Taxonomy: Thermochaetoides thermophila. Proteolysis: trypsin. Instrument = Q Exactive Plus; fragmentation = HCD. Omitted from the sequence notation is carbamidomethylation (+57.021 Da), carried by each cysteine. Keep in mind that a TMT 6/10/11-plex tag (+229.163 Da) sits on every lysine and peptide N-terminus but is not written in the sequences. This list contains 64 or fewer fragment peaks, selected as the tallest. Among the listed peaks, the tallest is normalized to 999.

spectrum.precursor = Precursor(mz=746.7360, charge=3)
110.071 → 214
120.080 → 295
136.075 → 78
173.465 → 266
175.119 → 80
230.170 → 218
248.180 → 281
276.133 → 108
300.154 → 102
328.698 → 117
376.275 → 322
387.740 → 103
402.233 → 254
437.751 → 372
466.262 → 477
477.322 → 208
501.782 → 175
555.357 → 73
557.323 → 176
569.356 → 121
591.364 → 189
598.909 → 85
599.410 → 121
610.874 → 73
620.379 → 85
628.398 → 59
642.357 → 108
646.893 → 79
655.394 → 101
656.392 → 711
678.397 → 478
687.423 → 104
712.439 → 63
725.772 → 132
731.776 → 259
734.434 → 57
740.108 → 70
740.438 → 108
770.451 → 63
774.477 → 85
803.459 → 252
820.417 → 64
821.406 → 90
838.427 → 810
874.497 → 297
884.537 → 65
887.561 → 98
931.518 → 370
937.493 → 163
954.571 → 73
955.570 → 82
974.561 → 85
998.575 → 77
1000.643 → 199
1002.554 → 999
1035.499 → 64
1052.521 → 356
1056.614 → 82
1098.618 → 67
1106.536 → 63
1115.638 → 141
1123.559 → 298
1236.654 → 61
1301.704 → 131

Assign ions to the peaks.
mz,ion
376.28,y1 +K
477.32,y2 +T
591.36,y3 +N
678.40,y4 +S
838.43,y5 +C
937.49,y6 +V
1052.52,y7 +D
1123.56,y8 +A
557.32,b3 +NVN
656.39,b4 +V
803.46,b5 +F
874.50,b6 +A
931.52,b7 +G
1002.55,b8 +A
1115.64,b9 +I
1301.70,b11 +AD
820.42,y5-H2O
821.41,y5-NH3
1035.50,y7-NH3
1106.54,y8-NH3
1098.62,b9-NH3
628.40,a4
974.56,a8
276.13,FAG internal
300.15,IAD internal
120.08,imm F
230.17,cleaved tag

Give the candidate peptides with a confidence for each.
1. NVNVFAGAIADVCSNTK | confident

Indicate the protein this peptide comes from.
Uncharacterized protein (CTHT_0011900, G0S106, Chaetomium thermophilum), residues 716 to 732.

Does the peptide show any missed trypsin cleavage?
No, none.